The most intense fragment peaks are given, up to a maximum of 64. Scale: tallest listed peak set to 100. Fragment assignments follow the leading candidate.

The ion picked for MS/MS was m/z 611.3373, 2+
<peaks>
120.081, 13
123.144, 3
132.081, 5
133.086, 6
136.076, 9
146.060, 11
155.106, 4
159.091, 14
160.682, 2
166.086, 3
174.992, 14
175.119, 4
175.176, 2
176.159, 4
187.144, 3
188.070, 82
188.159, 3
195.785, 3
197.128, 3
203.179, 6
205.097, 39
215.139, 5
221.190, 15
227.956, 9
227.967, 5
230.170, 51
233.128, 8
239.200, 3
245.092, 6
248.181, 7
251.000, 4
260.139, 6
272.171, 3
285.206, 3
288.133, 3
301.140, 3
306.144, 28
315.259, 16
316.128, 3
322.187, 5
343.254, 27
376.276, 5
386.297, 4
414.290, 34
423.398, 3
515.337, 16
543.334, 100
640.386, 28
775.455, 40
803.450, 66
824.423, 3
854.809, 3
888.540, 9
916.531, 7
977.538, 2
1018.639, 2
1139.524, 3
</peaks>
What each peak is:
| m/z | ion |
|---|---|
| 205.097 | y(1) +W |
| 306.144 | y(2) +T |
| 343.254 | b(1) +[TMT6plex]-I |
| 414.290 | b(2) +A |
| 543.334 | b(3) +E |
| 640.386 | b(4) +P |
| 803.450 | b(5) +Y |
| 916.531 | b(6) +I |
| 288.133 | y(2)-H2O |
| 315.259 | a(1) |
| 386.297 | a(2) |
| 515.337 | a(3) |
| 775.455 | a(5) |
| 888.540 | a(6) |
| 187.144 | IT-CO internal |
| 197.128 | IT-H2O internal |
| 215.139 | IT internal |
| 136.076 | imm. Y |
| 159.091 | imm. W |
| 230.170 | cleaved tag |
Sequences that fit: {"[TMT6plex]-IAEPYITW": 0.99}
Molecular formula: C57[13C]4H89N10[15N]O15
Theoretical neutral mass: 1220.6644 Da
Explained intensity: 66%
Protein: Large ribosomal subunit protein uL30 (RpL7, P32100)
Neutral mass: 1220.660 Da
Peptide ends: one end was not made by the enzyme

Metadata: Organism of origin: Drosophila melanogaster. Experimental condition: material: embryos; time: 18-24 h after egg laying; extract: anti-HA immunoprecipitation; mixed conditions: BRWD3-HA IP and Oregon-R control IP, 3 replicates each. Digest: trypsin. Tandem mass spectra were obtained on Orbitrap Fusion by means of HCD fragmentation.